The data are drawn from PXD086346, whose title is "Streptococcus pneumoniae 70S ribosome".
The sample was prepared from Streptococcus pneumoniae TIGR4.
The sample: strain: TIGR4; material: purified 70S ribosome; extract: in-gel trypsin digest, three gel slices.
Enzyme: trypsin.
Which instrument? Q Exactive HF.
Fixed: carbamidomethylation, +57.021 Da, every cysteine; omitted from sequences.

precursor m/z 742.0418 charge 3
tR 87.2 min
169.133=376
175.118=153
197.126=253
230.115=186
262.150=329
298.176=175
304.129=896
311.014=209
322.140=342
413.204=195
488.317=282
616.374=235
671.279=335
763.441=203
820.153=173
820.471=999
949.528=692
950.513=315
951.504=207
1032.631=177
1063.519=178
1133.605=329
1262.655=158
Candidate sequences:
1. ASYVPVTDEEALEGFQLLSR [probable, 90%]
Modifications: none
Formula: C99H154N24O34
Theoretical neutral mass: 2223.1059 Da
Neutral mass: 2223.104 Da
Stretches of unproven order: A1-Y3, V4-E9, E10-E13
Explained peaks: 175.118 [y1+] | 262.150 [y2+] | 488.317 [y4+] | 616.374 [y5+] | 763.441 [y6+] | 820.471 [y7+] | 1262.655 [y11+] | 322.140 [b3+] | 304.129 [b3-H2O+] | 169.133 [internal VP-CO] | 197.126 [internal VP] | 298.176 [internal PVT] | 413.204 [internal PVTD]